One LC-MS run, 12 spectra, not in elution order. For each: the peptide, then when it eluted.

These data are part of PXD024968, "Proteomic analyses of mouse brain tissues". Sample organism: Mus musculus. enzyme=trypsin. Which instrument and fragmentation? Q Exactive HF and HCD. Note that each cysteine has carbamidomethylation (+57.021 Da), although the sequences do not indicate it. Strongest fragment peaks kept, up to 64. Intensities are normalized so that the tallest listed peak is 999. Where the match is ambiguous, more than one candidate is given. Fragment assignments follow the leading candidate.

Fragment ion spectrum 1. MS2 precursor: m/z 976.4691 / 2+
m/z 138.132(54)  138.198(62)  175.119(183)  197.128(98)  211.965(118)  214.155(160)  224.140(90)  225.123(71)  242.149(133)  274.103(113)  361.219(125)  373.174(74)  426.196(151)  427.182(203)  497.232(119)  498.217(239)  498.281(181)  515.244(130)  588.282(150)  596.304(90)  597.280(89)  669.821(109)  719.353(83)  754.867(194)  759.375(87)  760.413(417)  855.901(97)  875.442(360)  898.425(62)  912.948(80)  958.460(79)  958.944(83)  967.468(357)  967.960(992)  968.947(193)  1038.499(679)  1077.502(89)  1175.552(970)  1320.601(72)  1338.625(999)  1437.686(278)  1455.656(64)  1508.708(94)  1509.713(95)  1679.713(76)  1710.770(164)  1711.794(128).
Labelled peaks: 175.119 = y1 +R, 361.219 = y3 +SV, 498.281 = y4 +H, 760.413 = y6 +YV, 875.442 = y7 +D, 1038.499 = y8 +Y, 1175.552 = y9 +H, 588.282 = y9++, 1338.625 = y10 +Y, 669.821 = y10++, 1437.686 = y11 +V, 719.353 = y11++, 1508.708 = y12 +A, 754.867 = y12++, 1710.770 = y14 +SD, 855.901 = y14++, 242.149 = b2 +QL, 515.244 = b5 +SDA, 1077.502 = b9, 1320.601 = y10-H2O, 224.140 = b2-H2O, 225.123 = b2-NH3, 426.196 = b4-H2O, 427.182 = b4-NH3, 497.232 = b5-H2O, 498.217 = b5-NH3, 596.304 = b6-H2O, 597.280 = b6-NH3, 759.375 = b7-H2O, 214.155 = a2, 967.468 = precursor-H2O++, 967.960 = precursor-NH3++, 274.103 = int SDA, 373.174 = int SDAV, 1509.713 = y12 iso1
Top hit: QLSDAVYHYDYVHSVR
Probability: 0.99
Elution time: 44.1 minutes

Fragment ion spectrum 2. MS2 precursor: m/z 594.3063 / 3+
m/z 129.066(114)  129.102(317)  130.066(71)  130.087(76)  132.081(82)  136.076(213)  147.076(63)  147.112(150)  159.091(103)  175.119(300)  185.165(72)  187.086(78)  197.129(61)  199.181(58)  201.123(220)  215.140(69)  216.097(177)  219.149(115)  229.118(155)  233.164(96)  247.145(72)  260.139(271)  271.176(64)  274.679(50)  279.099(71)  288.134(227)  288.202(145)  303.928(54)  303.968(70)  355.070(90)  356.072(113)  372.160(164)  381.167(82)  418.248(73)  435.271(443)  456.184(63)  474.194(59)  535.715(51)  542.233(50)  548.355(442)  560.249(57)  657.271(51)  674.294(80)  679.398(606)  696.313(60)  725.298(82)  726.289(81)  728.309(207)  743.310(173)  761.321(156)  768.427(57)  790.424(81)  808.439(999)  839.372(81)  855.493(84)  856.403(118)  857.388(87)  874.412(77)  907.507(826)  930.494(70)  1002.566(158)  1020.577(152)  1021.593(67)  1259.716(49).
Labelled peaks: 175.119 = y1 +R, 288.202 = y2 +L, 435.271 = y3 +F, 548.355 = y4 +L, 274.679 = y4++, 679.398 = y5 +M, 808.439 = y6 +E, 907.507 = y7 +V, 288.134 = b2 +TW, 560.249 = b5 +GSQ, 674.294 = b6 +N, 761.321 = b7 +S, 874.412 = b8 +L, 271.176 = y2-NH3, 418.248 = y3-NH3, 790.424 = y6-H2O, 542.233 = b5-H2O, 743.310 = b7-H2O, 856.403 = b8-H2O, 260.139 = a2, 201.123 = int SL, 216.097 = int SQ, 229.118 = int VE, 159.091 = imm. W
Top hit: TWGSQNSLVEMLFLR
Probability: 0.99
Elution time: 86.2 minutes

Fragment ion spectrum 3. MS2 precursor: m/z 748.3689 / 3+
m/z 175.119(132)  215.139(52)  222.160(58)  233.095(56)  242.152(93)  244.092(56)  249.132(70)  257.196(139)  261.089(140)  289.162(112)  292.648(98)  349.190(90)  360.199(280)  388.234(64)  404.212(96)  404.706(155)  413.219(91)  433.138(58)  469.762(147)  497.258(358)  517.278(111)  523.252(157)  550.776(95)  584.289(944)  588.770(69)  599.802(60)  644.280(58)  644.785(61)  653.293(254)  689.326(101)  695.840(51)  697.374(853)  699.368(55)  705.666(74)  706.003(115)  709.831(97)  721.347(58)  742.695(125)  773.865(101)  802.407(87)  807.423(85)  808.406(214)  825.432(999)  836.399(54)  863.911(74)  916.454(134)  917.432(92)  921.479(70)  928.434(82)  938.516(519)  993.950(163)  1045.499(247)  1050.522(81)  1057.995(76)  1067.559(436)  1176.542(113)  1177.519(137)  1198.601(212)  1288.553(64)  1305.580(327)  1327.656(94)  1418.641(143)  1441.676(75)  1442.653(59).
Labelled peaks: 175.119 = y1 +R, 289.162 = y2 +N, 360.199 = y3 +A, 497.258 = y4 +H, 249.132 = y4++, 584.289 = y5 +S, 292.648 = y5++, 697.374 = y6 +L, 349.190 = y6++, 825.432 = y7 +Q, 413.219 = y7++, 938.516 = y8 +I, 469.762 = y8++, 1067.559 = y9 +E, 1198.601 = y10 +M, 599.802 = y10++, 1441.676 = y12 +NE, 721.347 = y12++, 863.911 = y15++ +GDL, 928.434 = y16++ +E, 993.950 = y17++ +M, 1057.995 = y18++ +K, 705.666 = y18+++, 257.196 = b2 +KK, 388.234 = b3 +M, 517.278 = b4 +E, 689.326 = b6 +GD, 802.407 = b7 +L, 916.454 = b8 +N, 1045.499 = b9 +E, 523.252 = b9++, 1176.542 = b10 +M, 588.770 = b10++, 1305.580 = b11 +E, 653.293 = b11++, 709.831 = b12++ +I, 773.865 = b13++ +Q, 807.423 = y7-H2O, 808.406 = y7-NH3, 404.212 = y7-H2O++, 404.706 = y7-NH3++, 1050.522 = y9-NH3, 1288.553 = b11-NH3, 644.785 = b11-NH3++, 742.695 = precursor-NH3+++, 233.095 = int ME-CO, 242.152 = int IQ, 244.092 = int NE, 261.089 = int ME, 433.138 = int MEGD, 706.003 = y18+++ iso1
Top hit: KKMEGDLNEMEIQLSHANR
Probability: 0.99
Elution time: 38.4 minutes

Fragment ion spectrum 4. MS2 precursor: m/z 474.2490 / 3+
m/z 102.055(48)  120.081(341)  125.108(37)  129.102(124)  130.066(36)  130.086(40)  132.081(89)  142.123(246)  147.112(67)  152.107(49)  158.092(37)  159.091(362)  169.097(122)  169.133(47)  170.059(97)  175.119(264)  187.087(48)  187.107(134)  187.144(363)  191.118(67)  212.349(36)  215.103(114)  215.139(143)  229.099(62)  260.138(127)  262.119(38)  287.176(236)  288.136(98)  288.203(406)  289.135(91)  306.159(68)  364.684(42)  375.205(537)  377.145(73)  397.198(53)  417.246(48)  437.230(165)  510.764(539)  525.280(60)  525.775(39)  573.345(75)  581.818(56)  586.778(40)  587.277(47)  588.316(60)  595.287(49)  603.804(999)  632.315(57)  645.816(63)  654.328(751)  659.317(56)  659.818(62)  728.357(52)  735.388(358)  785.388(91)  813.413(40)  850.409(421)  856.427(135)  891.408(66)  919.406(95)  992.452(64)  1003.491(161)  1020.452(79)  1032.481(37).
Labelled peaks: 175.119 = y1 +R, 288.203 = y2 +L, 417.246 = y3 +E, 573.345 = y4 +R, 287.176 = y4++, 437.230 = y7++ +AND, 510.764 = y8++ +F, 603.804 = y9++ +W, 654.328 = y10++ +T, 215.139 = b2 +IT, 158.092 = y1-NH3, 785.388 = y6-NH3, 856.427 = y7-NH3, 1003.491 = y8-NH3, 595.287 = y9-NH3++, 645.816 = y10-NH3++, 187.144 = a2, 260.138 = int TW-CO, 288.136 = int TW, 102.055 = imm. E, 120.081 = imm. F, 159.091 = imm. W
Top hit: ITWFANDRELR
Probability: 0.99
Probably mixed in: VDFNVPMK (2+, m/z 475.24): 147.112 = y1, 215.103 = b2, 375.205 = y3, 588.316 = y5, 735.388 = y6, 850.409 = y7
Elution time: 48.6 minutes

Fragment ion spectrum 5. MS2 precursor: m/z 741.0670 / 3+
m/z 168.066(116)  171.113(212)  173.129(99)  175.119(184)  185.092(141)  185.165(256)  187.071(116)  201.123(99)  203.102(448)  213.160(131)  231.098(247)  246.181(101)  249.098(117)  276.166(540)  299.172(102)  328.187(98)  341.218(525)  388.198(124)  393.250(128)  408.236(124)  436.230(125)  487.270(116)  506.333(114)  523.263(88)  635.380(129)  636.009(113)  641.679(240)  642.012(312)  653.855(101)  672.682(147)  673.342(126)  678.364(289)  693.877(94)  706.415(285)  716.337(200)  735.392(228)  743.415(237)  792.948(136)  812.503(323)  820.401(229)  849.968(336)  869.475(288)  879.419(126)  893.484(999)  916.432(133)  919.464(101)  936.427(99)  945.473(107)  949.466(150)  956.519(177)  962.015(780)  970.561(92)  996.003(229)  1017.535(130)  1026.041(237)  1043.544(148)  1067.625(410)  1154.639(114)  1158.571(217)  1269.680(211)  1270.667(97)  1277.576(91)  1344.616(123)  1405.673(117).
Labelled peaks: 175.119 = y1 +R, 276.166 = y2 +T, 693.877 = y11++, 743.415 = y12++ +V, 792.948 = y13++ +V, 849.968 = y14++ +N, 893.484 = y15++ +S, 962.015 = y16++ +H, 641.679 = y16+++, 1026.041 = y17++ +Q, 171.113 = b2 +AV, 299.172 = b3 +Q, 436.230 = b4 +H, 523.263 = b5 +S, 916.432 = y7-NH3, 1017.535 = y17-NH3++, 408.236 = a4, 735.392 = precursor-NH3+++, 341.218 = int INL, 642.012 = y16+++ iso1
Top hit: AVQHSNVVINLIGREWETR
Probability: 0.99
Probably mixed in: CKVVNDYGEDSSYAELFVK (3+, m/z 741.68): 246.181 = y2, 388.198 = b3, 393.250 = y3, 487.270 = b4, 506.333 = y4, 635.380 = y5, 706.415 = y6, 716.337 = b6, 869.475 = y7, 936.427 = b8, 1043.544 = y9, 1158.571 = y10
Elution time: 59.6 minutes

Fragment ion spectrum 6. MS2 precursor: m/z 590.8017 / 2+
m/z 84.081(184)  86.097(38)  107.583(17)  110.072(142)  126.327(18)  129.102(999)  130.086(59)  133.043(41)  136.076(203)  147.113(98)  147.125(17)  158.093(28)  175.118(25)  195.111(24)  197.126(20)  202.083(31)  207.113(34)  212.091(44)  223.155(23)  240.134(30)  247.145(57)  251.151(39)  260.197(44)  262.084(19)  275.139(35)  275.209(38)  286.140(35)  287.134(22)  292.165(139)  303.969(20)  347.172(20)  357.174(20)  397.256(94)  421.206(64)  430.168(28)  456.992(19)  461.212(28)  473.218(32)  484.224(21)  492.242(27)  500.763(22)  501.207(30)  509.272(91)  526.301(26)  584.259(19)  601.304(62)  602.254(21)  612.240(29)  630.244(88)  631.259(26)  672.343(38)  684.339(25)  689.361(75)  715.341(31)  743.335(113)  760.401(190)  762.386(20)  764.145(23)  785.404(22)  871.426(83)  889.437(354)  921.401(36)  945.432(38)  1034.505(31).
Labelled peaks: 147.113 = y1 +K, 260.197 = y2 +I, 397.256 = y3 +H, 526.301 = y4 +E, 689.361 = y5 +Y, 760.401 = y6 +A, 889.437 = y7 +E, 509.272 = y8++ +K, 292.165 = b2 +YK, 421.206 = b3 +E, 492.242 = b4 +A, 921.401 = b7 +YEH, 461.212 = b7++, 1034.505 = b8 +I, 129.102 = y1-H2O, 130.086 = y1-NH3, 672.343 = y5-NH3, 871.426 = y7-H2O, 500.763 = y8-NH3++, 275.139 = b2-NH3, 223.155 = int HI-CO, 251.151 = int HI, 501.207 = int AYEH, 84.081 = imm. K-NH3, 86.097 = imm. L/I, 110.072 = imm. H, 136.076 = imm. Y
Top hit: YKEAYEHIK
Probability: 0.99
Elution time: 13.8 minutes

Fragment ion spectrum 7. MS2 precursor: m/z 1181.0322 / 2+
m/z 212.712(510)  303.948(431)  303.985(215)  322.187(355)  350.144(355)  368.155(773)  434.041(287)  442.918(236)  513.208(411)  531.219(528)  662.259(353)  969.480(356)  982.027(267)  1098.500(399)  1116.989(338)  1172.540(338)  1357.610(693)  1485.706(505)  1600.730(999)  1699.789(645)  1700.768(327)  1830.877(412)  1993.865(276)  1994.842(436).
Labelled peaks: 322.187 = y2 +FR, 969.480 = y7, 1098.500 = y8 +E, 1357.610 = y10 +CV, 1485.706 = y11 +K, 1600.730 = y12 +D, 1699.789 = y13 +V, 1830.877 = y14 +M, 368.155 = b3 +ETH, 531.219 = b4 +Y, 662.259 = b5 +M, 350.144 = b3-H2O, 513.208 = b4-H2O, 1172.540 = precursor-NH3++
Top hit: ETHYMVDKCVENQIYEFR
Probability: 0.99
Elution time: 52.5 minutes

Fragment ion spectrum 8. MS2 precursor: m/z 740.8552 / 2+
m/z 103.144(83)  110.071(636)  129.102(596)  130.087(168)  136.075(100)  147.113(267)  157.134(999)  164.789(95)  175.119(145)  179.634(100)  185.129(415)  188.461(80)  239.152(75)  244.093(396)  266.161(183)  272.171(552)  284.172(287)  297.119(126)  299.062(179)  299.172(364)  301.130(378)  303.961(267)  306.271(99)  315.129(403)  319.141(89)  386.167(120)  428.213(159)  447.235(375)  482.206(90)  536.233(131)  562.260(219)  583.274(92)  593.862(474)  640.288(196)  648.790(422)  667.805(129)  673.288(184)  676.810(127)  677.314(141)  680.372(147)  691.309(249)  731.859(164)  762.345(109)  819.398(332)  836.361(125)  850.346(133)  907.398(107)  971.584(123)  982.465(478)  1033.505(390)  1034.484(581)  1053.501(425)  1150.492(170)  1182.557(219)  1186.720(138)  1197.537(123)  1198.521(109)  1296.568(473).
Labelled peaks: 147.113 = y1 +K, 284.172 = y2 +H, 447.235 = y3 +Y, 562.260 = y4 +D, 691.309 = y5 +E, 819.398 = y6 +K, 982.465 = y7 +Y, 1053.501 = y8 +A, 1182.557 = y9 +E, 1296.568 = y10 +N, 648.790 = y10++, 185.129 = b2 +AI, 299.172 = b3 +N, 428.213 = b4 +E, 1034.484 = b9, 1197.537 = b10 +Y, 667.805 = b11++ +H, 129.102 = y1-H2O, 130.087 = y1-NH3, 266.161 = y2-H2O, 673.288 = y5-H2O, 640.288 = y10-NH3++, 157.134 = a2, 731.859 = precursor-H2O++, 244.093 = int NE, 297.119 = int NEA-H2O, 301.130 = int YH, 315.129 = int NEA, 536.233 = int YKED, 110.071 = imm. H, 136.075 = imm. Y
Top hit: AINEAYKEDYHK
Probability: 0.99
Elution time: 16.6 minutes

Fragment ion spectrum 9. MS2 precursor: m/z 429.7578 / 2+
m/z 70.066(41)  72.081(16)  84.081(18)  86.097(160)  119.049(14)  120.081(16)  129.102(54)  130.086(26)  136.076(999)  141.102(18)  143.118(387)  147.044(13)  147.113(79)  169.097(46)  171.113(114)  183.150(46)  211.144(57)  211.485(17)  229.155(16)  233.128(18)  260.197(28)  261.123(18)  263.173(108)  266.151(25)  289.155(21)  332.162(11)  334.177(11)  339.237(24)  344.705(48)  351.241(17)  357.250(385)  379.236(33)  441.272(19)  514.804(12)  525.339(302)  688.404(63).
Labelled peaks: 147.113 = y1 +K, 260.197 = y2 +L, 357.250 = y3 +P, 525.339 = y5 +PA, 263.173 = y5++, 688.404 = y6 +Y, 344.705 = y6++, 171.113 = b2 +GL, 334.177 = b3 +Y, 129.102 = y1-H2O, 130.086 = y1-NH3, 339.237 = y3-H2O, 143.118 = a2, 141.102 = int PA-CO, 169.097 = int PA, 183.150 = int PL-CO, 211.144 = int PL, 233.128 = int YP-CO, 261.123 = int YP, 266.151 = int PAP, 332.162 = int YPA, 379.236 = int PAPL, 70.066 = imm. P, 84.081 = imm. K-NH3, 86.097 = imm. L/I, 136.076 = imm. Y
Top hit: GLYPAPLK
Probability: 0.99
Elution time: 41.4 minutes

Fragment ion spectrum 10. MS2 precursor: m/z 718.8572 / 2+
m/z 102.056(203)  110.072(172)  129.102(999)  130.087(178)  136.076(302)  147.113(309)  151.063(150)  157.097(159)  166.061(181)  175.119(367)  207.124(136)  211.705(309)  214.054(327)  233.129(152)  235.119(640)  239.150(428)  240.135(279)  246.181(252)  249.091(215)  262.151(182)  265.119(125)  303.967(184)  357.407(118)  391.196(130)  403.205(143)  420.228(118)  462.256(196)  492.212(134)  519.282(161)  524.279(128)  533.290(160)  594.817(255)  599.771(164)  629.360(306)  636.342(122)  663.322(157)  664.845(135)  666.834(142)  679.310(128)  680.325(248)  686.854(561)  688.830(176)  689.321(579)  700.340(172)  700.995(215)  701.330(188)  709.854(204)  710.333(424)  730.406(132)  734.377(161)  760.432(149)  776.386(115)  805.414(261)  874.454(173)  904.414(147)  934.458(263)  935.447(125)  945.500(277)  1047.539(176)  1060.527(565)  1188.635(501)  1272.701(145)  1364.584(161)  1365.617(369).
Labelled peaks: 147.113 = y1 +K, 246.181 = y2 +V, 462.256 = y4 +SE, 533.290 = y5 +A, 874.454 = y8 +NNL, 945.500 = y9 +A, 1060.527 = y10 +D, 1188.635 = y11 +K, 594.817 = y11++, 249.091 = b2 +TM[Oxidation], 492.212 = b4 +KD, 904.414 = b8, 129.102 = y1-H2O, 130.087 = y1-NH3, 686.854 = precursor-CH4SO++, 709.854 = precursor-H2O++, 102.056 = imm. E
Top hit: TM[Oxidation]KDANNLASEVK
Probability: 0.99
Probably mixed in: QKYEETQAELEASQKESR (3+, m/z 718.68): 175.119 = y1, 262.151 = y2, 391.196 = y3, 420.228 = b3, 734.377 = y6, 805.414 = y7, 934.458 = y8, 1047.539 = y9
Elution time: 19.7 minutes

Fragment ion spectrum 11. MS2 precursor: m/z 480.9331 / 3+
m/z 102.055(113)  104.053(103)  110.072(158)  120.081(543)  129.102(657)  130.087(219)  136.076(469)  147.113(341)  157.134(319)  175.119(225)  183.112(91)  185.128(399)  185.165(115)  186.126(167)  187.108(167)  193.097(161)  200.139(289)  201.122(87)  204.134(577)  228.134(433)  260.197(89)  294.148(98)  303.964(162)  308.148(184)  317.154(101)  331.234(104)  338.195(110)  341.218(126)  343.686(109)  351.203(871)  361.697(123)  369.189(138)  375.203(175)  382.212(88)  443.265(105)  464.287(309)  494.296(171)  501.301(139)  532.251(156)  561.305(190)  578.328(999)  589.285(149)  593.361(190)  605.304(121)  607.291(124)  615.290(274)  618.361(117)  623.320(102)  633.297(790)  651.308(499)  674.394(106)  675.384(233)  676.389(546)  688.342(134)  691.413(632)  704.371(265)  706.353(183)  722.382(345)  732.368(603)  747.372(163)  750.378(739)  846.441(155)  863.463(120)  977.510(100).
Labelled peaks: 147.113 = y1 +K, 204.134 = y2 +G, 351.203 = y3 +F, 464.287 = y4 +L, 578.328 = y5 +N, 691.413 = y6 +I, 651.308 = b5, 750.378 = b6 +V, 863.463 = b7 +I, 977.510 = b8 +N, 129.102 = y1-H2O, 130.087 = y1-NH3, 186.126 = y2-H2O, 187.108 = y2-NH3, 561.305 = y5-NH3, 369.189 = b3-H2O, 532.251 = b4-H2O, 633.297 = b5-H2O, 317.154 = b5-H2O++, 732.368 = b6-H2O, 846.441 = b7-NH3, 102.055 = a1, 722.382 = a6, 183.112 = int TV-H2O, 200.139 = int IN-CO, 201.122 = int TV, 228.134 = int IN, 341.218 = int INL, 375.203 = int NLF, 120.081 = imm. F, 136.076 = imm. Y
Top hit: ETRYTVINLFGK
Probability: 0.99
Elution time: 59.4 minutes

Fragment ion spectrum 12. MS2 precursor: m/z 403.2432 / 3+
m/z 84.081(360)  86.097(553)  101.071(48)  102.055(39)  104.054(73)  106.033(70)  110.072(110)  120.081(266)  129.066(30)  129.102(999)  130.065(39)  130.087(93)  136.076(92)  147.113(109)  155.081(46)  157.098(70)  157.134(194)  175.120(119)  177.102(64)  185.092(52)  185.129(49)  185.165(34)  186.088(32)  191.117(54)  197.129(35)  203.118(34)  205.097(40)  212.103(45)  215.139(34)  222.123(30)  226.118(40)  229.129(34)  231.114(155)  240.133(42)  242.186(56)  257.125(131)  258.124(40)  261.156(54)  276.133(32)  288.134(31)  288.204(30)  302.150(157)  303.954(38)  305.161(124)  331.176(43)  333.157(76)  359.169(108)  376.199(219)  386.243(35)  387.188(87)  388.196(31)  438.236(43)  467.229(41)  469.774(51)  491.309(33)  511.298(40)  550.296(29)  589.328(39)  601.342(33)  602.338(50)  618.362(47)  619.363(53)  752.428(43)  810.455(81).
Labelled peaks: 147.113 = y1 +K, 261.156 = y2 +N, 511.298 = y4 +HI, 810.455 = y7 +AVE, 469.774 = y8++ +K, 157.098 = b2 +GV, 130.087 = y1-NH3, 129.102 = a2, 242.186 = a3, 84.081 = imm. K-NH3, 86.097 = imm. L/I, 102.055 = imm. E, 110.072 = imm. H
Top hit: GVLKAVEHINK
Probability: 0.99
Elution time: 23.3 minutes